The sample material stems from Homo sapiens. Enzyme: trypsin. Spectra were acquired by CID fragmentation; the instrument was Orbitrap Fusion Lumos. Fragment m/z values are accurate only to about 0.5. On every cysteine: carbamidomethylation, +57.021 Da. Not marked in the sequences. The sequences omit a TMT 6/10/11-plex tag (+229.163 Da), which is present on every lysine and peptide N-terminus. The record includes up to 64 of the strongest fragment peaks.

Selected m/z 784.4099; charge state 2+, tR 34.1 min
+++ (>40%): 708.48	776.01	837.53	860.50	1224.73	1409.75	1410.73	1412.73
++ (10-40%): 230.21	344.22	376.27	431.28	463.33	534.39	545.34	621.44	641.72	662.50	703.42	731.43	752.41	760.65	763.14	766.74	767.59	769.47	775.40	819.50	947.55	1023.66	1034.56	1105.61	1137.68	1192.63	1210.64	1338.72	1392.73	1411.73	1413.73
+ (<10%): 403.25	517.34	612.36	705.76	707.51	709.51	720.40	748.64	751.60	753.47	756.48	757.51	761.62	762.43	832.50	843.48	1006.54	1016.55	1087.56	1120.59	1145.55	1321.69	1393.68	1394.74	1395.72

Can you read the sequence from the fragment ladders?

Neutral precursor mass: 1566.805 Da, from m/z 784.4099 at charge 2+.

y ladder as read from the C-terminus, with water plus a proton (19.018) as the base:
y1 376.27: +357.25 = K(+229.16)
y2 463.33: +87.06 = S
y3 534.39: +71.06 = A
y4 621.44: +87.05 = S
y5 708.48: +87.04 = S
y6 837.53: +129.05 = E
y7 1023.66: +186.13 = W
y8 1137.68: +114.02 = N
y9 1224.73: +87.05 = S
MH+ minus the last y ion: 343.08 = N with the terminal +229.16

For the b series, read from the N-terminus and start from a proton (1.007):
b1 344.22: +343.21 = N with the terminal +229.16
b2 431.28: +87.06 = S
b3 545.34: +114.06 = N
b4 731.43: +186.09 = W
b5 860.50: +129.07 = E
b6 947.55: +87.05 = S
b7 1034.56: +87.01 = S
b8 1105.61: +71.05 = A
b9 1192.63: +87.02 = S
Last b -> MH+ - H2O (whole peptide): 357.17 = K(+229.16)

Peptide match NSNWESSASK; calc. mass 1566.804 Da.

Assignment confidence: very strong
Fragment annotation:
344.22,b1
376.27,y1
403.25,a2
431.28,b2
463.33,y2
534.39,y3
545.34,b3
621.44,y4
703.42,a4
708.48,y5
709.51,y5 isotope
731.43,b4
775.40,parent-H2O++
819.50,y6-H2O
832.50,a5
837.53,y6
843.48,b5-NH3
860.50,b5
947.55,b6
1016.55,b7-H2O
1023.66,y7
1034.56,b7
1087.56,b8-H2O
1105.61,b8
1120.59,y8-NH3
1137.68,y8
1192.63,b9
1224.73,y9